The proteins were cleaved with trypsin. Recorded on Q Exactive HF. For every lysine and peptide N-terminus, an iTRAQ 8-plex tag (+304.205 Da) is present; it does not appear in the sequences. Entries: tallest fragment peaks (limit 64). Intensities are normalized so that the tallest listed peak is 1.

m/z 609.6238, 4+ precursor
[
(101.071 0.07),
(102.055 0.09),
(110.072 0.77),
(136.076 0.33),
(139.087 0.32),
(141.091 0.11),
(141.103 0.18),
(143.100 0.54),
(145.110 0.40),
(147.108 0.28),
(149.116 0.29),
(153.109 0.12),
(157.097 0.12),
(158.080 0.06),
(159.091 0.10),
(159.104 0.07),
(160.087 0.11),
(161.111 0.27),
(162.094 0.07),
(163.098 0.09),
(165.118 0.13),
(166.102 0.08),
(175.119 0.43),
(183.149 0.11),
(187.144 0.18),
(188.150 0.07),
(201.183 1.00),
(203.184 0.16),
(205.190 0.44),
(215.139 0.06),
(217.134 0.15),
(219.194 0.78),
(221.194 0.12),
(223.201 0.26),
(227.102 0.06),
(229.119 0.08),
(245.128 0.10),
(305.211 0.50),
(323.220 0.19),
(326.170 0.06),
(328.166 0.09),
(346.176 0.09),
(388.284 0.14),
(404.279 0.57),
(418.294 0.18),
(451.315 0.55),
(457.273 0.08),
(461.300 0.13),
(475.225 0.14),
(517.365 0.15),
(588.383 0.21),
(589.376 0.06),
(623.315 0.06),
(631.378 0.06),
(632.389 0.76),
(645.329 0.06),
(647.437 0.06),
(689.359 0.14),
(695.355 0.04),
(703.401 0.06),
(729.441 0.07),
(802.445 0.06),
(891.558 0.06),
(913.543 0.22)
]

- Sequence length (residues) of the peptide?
  The peptide has 13 residues.

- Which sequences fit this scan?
  VIDPFTIKPLDHK
Probability correct: 0.99
Alternative assignments: nothing close

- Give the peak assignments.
  110.072 -> Imm-H, 305.211 -> cleaved tag, 326.170 -> int. IDP, 328.166 -> int. PFT-H2O, 346.176 -> int. PFT, 404.279 -> b1, 451.315 -> y1, 457.273 -> y5^2+, 517.365 -> b2, 588.383 -> y2, 632.389 -> b3, 647.437 -> int. TIK, 703.401 -> y3, 729.441 -> b4, 891.558 -> int. PFTIK, 913.543 -> y5

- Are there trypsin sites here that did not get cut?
  The peptide contains none.